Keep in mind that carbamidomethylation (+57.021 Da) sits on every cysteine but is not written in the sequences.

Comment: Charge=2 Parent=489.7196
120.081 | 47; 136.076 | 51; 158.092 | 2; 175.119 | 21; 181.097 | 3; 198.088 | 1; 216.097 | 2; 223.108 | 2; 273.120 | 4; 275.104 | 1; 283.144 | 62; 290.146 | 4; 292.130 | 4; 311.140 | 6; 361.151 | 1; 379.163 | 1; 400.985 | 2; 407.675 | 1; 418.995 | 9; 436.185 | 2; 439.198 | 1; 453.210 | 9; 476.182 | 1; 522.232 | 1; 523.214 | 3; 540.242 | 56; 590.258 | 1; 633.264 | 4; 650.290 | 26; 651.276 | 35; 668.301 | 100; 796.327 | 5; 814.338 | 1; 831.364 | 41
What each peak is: 120.081 = F immonium, 136.076 = Y immonium, 158.092 = y1-NH3+, 175.119 = y1+, 198.088 = internal-QS-H2O, 216.097 = internal-QS, 273.120 = y2-NH3+, 283.144 = a2+, 290.146 = y2+, 292.130 = internal-YQ, 311.140 = b2+, 361.151 = internal-YQS-H2O, 379.163 = internal-YQS, 407.675 = y6-NH3++, 436.185 = y3-NH3+, 439.198 = b3+, 453.210 = y3+, 522.232 = y4-H2O+, 523.214 = y4-NH3+, 540.242 = y4+, 650.290 = y5-H2O+, 651.276 = y5-NH3+, 668.301 = y5+, 814.338 = y6-NH3+, 831.364 = y6+
Plausible peptides:
#1 FYQSYDR 0.99
Modifications: none; Chemical formula: C45H59N11O14; Monoisotopic mass: 977.4243 Da; Mass error: +0.4 ppm; Backbone bonds with an ion: 6 of 6; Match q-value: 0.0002; Precursor neutral mass: 977.425 Da

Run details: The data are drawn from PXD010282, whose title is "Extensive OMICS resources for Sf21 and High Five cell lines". The study covers Spodoptera frugiperda and Trichoplusia ni. Sample conditions: strain: High Five; material: cells; extract: tryptic peptides, high pH reversed-phase prefractionated; method: MaxQuant Andromeda peak list, HCD FTMS. For digestion, trypsin was used. These are deconvoluted peaks, so an ion of higher charge, the precursor included, can appear at its 1+ m/z.